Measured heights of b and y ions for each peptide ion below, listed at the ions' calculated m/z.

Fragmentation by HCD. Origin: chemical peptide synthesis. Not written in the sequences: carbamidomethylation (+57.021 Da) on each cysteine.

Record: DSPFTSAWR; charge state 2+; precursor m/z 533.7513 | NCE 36
<pre>
(175.119,16%) y(1)
(203.066,6%) b(2)
(300.119,1%) b(3)
(361.198,5%) y(2)
(432.235,8%) y(3)
(432.722,16%) y(7)^2
(519.267,29%) y(4)
(620.315,100%) y(5)
(767.383,71%) y(6)
(864.436,31%) y(7)
</pre>

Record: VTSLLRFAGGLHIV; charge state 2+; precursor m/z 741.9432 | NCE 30
<pre>
(201.123,3%) b(2)
(231.170,5%) y(2)
(368.229,10%) y(3)
(558.332,2%) b(11)^2
(595.356,3%) y(6)
(626.862,100%) b(12)^2
(666.393,3%) y(7)
(670.425,2%) b(6)
(683.404,29%) b(13)^2
(692.409,9%) y(13)^2
(813.462,2%) y(8)
(888.530,3%) b(8)
(1002.573,5%) b(10)
(1082.647,2%) y(10)
(1115.657,56%) b(11)
(1252.716,6%) b(12)
</pre>

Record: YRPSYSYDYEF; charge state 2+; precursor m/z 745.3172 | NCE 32
<pre>
(166.086,25%) y(1)
(295.129,2%) y(2)
(320.172,13%) b(2)
(377.680,1%) b(6)^2
(417.224,1%) b(3)
(458.192,1%) y(3)
(459.211,1%) b(7)^2
(504.257,3%) b(4)
(516.725,4%) b(8)^2
(598.256,3%) b(9)^2
(662.778,1%) b(10)^2
(667.320,8%) b(5)
(754.352,13%) b(6)
(917.415,8%) b(7)
(1032.442,100%) b(8)
(1170.463,1%) y(9)
(1195.505,16%) b(9)
(1324.548,13%) b(10)
</pre>

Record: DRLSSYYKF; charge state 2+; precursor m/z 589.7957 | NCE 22
<pre>
(166.086,9%) y(1)
(272.135,1%) b(2)
(294.181,18%) y(2)
(385.219,1%) b(3)
(443.209,1%) b(7)^2
(457.245,4%) y(3)
(472.251,1%) b(4)
(507.256,13%) b(8)^2
(532.282,24%) y(8)^2
(559.283,3%) b(5)
(722.347,26%) b(6)
(885.410,100%) b(7)
(907.456,1%) y(7)
(1013.505,10%) b(8)
</pre>

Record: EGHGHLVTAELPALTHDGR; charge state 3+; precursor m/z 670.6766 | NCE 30
<pre>
(175.119,3%) y(1)
(232.140,19%) y(2)
(242.617,2%) y(4)^2
(293.141,2%) y(5)^2
(316.151,2%) b(6)^2
(324.130,2%) b(3)
(347.167,5%) y(3)
(349.683,6%) y(6)^2
(365.685,3%) b(7)^2
(385.201,2%) y(7)^2
(416.209,8%) b(8)^2
(433.728,52%) y(8)^2
(451.728,13%) b(9)^2
(484.226,10%) y(4)
(490.270,8%) y(9)^2
(516.249,36%) b(10)^2
(518.211,7%) b(5)
(572.791,8%) b(11)^2
(585.274,23%) y(5)
(621.317,6%) b(12)^2
(631.295,9%) b(6)
(698.358,15%) y(6)
(730.363,13%) b(7)
(769.395,14%) y(7)
(831.411,3%) b(8)
(866.448,100%) y(8)
(902.448,11%) b(9)
(979.532,3%) y(9)
(1031.490,32%) b(10)
(1108.575,2%) y(10)
(1144.575,13%) b(11)
</pre>

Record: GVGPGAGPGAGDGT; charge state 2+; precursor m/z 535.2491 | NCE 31
<pre>
(120.066,57%) y(1)
(157.097,33%) b(2)
(177.087,42%) y(2)
(214.119,22%) b(3)
(368.193,17%) b(5)
(439.230,58%) b(6)
(496.251,16%) b(7)
(574.247,42%) y(7)
(631.268,100%) y(8)
(650.326,11%) b(9)
(702.305,10%) y(9)
(721.363,20%) b(10)
(856.380,22%) y(11)
(893.411,17%) b(12)
(950.433,17%) b(13)
</pre>